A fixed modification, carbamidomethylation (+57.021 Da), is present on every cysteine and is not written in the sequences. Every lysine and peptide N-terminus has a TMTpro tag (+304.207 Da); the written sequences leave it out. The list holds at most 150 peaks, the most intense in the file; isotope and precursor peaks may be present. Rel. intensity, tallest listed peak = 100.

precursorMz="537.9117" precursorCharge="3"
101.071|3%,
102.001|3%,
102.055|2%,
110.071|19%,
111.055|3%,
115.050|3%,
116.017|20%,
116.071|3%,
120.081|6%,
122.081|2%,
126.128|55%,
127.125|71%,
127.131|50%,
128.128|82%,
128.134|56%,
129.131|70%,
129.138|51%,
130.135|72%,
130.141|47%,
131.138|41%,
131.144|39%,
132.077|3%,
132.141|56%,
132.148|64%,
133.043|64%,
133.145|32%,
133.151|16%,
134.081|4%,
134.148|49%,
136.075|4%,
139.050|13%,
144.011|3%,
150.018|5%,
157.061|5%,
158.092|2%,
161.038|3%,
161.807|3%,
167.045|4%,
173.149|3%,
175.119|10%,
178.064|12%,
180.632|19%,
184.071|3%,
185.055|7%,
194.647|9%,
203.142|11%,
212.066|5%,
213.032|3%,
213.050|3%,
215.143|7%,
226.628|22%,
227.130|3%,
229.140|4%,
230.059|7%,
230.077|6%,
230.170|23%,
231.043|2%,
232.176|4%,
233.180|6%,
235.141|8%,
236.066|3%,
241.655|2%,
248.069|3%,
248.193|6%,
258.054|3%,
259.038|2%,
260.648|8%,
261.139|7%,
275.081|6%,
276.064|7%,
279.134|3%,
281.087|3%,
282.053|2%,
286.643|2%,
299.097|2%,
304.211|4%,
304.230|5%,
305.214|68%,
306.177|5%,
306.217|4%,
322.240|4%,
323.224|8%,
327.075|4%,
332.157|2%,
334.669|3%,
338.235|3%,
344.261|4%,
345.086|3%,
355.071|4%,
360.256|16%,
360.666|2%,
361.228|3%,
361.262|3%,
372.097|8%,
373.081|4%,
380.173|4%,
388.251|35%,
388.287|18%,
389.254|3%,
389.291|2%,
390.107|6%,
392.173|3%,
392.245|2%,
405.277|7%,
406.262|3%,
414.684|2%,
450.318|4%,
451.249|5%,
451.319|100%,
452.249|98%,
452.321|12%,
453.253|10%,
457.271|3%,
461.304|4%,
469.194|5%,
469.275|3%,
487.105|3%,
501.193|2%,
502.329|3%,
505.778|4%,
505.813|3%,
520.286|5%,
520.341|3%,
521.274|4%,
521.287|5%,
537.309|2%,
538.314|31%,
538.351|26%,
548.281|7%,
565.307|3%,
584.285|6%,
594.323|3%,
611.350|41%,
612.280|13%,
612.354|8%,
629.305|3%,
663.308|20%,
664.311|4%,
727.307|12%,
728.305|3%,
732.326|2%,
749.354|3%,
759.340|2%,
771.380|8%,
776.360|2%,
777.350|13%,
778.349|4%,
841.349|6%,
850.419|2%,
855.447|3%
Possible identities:
- M[Oxidation]CDNCCK - near certain, 99%
Mods: oxidation on M1 | Calculated mass: 1610.7170 Da | Mass error: -2.3 ppm | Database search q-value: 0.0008 | Source protein: ATP-dependent DNA helicase Q1 (RECQL, P46063) | Position in protein: 474-480 | Species: Homo sapiens
Peak annotations: reporter ion at 126.13, reporter ion at 127.13, reporter ion at 127.13, reporter ion at 128.13, reporter ion at 128.13, reporter ion at 129.13, reporter ion at 129.14, reporter ion at 130.14, reporter ion at 130.14, reporter ion at 131.14, reporter ion at 131.14, reporter ion at 132.14, reporter ion at 132.15, C(cam) immonium at 133.04, reporter ion at 133.15, reporter ion at 133.15, reporter ion at 134.15, whole tag at 305.21, y2 2+ at 306.18, whole tag M+1 at 306.22, int CDN at 390.11, y1 at 451.32, b1 at 452.25, y1 M+1 at 452.32, b1 M+1 at 453.25, b2-CH4SO at 548.28, a2 at 584.29, y2-NH3 at 594.32, y2 at 611.35, b2 at 612.28, y2 M+1 at 612.35, b3-CH4SO at 663.31, b3-CH4SO M+1 at 664.31, b3 at 727.31, b3 M+1 at 728.31, y3 at 771.38, b4-CH4SO at 777.35, b4-CH4SO M+1 at 778.35, b4 at 841.35

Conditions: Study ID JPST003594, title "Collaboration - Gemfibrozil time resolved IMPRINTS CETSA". Derived from Homo sapiens. Experimental condition: strain: PC3; fraction: 7. The digest was prepared with trypsin. Acquisition: HCD on Q Exactive.